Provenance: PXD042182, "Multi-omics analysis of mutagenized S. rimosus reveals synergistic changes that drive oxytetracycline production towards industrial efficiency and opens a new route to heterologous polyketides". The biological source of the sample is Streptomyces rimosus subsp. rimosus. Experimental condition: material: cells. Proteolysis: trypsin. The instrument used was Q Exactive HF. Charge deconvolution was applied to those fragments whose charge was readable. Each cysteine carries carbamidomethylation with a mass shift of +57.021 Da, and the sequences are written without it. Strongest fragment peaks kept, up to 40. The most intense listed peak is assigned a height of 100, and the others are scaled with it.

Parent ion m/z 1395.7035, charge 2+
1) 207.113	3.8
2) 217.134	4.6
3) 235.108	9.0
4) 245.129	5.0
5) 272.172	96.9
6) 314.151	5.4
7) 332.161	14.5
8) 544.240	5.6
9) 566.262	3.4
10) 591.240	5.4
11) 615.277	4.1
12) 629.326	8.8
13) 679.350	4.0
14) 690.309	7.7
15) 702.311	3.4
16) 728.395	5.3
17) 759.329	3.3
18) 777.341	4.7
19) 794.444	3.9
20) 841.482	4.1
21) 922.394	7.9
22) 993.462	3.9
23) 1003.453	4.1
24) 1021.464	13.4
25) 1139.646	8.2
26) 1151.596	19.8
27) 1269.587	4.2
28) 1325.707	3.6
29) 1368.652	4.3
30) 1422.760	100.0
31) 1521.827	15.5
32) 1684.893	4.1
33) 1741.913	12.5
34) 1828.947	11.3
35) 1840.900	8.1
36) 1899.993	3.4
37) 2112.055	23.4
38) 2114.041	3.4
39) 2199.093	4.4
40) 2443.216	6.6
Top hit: AYLPFSPDASGYVPGEGGALLVLEDPR, 99%
Modified residues: none
Elemental formula: C128H192N30O40
Theoretical neutral mass: 2789.3912 Da
Precursor mass error: +0.4 ppm
Matched intensity: 81%
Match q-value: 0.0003
Protein's organism: Streptomyces rimosus
Peak annotations: 1422.760: y14 | 272.172: y2 | 2112.055: y21 | 1521.827: y15 | 332.161: int(PFS) | 1741.913: y17 | 1828.947: y18 | 235.108: b2 | 629.326: y5 | 1139.646: y11 | 2443.216: y24 | 544.240: int(PFSPD) | 314.151: int(PFS-18) | 591.240: int(PDASGY) | 728.395: y6 | 245.129: int(PF) | 217.134: int(PF-28) | 2199.093: y22 | 1368.652: b13 | 1269.587: b12 | 841.482: y7 | 615.277: int(PFSPDA) | 1684.893: y16 | 679.350: b6 | 207.113: a2 | 1325.707: y13 | 1899.993: y19